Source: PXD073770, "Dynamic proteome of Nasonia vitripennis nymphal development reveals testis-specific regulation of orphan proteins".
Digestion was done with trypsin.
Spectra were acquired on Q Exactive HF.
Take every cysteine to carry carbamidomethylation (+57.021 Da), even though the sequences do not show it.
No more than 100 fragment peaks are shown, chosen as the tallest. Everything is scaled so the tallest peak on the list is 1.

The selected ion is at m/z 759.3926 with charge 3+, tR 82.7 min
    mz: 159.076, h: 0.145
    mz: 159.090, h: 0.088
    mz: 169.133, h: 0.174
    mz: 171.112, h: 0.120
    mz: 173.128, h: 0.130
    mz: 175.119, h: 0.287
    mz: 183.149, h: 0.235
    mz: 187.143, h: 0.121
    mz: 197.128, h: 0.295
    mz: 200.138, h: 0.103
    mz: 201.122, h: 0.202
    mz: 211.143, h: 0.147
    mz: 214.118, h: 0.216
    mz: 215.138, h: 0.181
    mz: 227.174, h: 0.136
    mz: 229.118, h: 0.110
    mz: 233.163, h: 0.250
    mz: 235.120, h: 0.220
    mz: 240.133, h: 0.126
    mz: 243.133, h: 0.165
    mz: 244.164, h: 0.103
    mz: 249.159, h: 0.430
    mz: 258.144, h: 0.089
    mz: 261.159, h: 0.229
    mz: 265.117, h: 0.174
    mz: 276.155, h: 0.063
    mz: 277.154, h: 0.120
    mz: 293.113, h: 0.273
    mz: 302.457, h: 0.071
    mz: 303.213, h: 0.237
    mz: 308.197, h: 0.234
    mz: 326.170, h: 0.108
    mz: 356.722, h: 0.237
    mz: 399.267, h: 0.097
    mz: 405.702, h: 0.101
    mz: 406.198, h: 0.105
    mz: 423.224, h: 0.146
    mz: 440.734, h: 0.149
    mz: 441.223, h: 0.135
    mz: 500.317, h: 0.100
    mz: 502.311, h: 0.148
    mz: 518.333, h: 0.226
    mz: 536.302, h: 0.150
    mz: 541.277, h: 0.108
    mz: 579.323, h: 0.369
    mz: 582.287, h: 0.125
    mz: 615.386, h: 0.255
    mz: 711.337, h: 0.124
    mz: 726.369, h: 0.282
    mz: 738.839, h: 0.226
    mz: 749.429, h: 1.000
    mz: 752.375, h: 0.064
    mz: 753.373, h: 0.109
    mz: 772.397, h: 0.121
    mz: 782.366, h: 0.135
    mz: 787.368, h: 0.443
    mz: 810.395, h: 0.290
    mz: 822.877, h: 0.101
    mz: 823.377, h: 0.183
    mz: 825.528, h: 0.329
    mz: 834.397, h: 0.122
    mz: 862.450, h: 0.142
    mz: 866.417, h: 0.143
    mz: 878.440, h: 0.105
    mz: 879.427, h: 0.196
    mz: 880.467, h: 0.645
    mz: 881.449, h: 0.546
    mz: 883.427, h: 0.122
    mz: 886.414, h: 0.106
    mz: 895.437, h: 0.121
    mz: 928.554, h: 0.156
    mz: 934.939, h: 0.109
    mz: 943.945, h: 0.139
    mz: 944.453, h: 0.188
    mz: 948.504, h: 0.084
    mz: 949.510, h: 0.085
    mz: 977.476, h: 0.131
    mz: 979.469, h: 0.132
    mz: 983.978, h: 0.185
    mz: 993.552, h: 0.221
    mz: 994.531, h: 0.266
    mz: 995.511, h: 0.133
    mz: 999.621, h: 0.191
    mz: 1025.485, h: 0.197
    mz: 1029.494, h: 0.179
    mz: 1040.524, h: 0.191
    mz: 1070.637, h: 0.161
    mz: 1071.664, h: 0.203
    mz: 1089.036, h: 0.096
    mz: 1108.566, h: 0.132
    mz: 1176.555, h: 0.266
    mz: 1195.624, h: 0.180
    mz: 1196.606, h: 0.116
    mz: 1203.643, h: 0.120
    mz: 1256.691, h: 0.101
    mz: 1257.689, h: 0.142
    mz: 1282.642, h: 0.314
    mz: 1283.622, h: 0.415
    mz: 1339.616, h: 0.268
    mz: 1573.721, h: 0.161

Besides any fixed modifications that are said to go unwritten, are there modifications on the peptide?
Modifications to report: none.

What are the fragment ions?
a2 = 169.133, y1 = 175.119, b2 = 197.128, y2 = 303.213, int. PID = 326.170, y7 2+ = 440.734, y4 = 579.323, int. PIDQQ = 582.287, y19 3+ = 726.369, y6 = 749.429, precursor-H2O 3+ = 753.373, b7 = 810.395, y15 2+ = 862.450, y7 = 880.467, b8 = 881.449, b9-NH3 = 977.476, y17 2+ = 983.978, y8 = 993.552, b9 = 994.531, y18 2+ = 1040.524, y19 2+ = 1089.036, y9 = 1108.566, y10 = 1195.624, y11 = 1282.642, b12 = 1283.622

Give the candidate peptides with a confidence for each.
VPIDQQEALSSDLMGIFEKR - confident